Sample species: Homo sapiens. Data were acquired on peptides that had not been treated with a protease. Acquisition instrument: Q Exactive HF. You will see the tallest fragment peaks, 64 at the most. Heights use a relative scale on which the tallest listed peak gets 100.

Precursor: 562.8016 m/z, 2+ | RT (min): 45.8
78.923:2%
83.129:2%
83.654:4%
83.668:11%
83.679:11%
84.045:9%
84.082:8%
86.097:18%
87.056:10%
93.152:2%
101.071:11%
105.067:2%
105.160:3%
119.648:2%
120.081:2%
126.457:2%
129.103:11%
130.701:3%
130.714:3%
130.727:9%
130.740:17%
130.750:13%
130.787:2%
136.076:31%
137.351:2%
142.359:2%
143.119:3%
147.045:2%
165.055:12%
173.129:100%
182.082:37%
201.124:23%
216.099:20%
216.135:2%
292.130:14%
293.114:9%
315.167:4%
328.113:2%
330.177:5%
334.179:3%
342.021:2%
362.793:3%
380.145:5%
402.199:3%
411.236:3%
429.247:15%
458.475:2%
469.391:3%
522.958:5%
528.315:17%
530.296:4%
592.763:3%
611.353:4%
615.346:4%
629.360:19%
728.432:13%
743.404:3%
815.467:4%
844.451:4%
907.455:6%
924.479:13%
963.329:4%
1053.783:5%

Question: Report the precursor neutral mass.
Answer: 1123.589 Da, obtained as 2 × (m/z − 1.00728).

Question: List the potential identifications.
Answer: SLNSKVVSQY [confident]

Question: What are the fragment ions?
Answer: immonium Q-NH3 = 84.045, immonium K-NH3 = 84.082, immonium L/I = 86.097, immonium N = 87.056, immonium Q = 101.071, immonium Y = 136.076, a2 = 173.129, y1 = 182.082, b2 = 201.124, internal SQ = 216.099, internal SK = 216.135, y2-H2O = 292.130, y2-NH3 = 293.114, b3 = 315.167, internal NSK = 330.177, y3-NH3 = 380.145, b4 = 402.199, internal NSKV = 429.247, b5 = 530.296, b6-H2O = 611.353, b6 = 629.360, b7 = 728.432, b8 = 815.467, y8-NH3 = 907.455, y8 = 924.479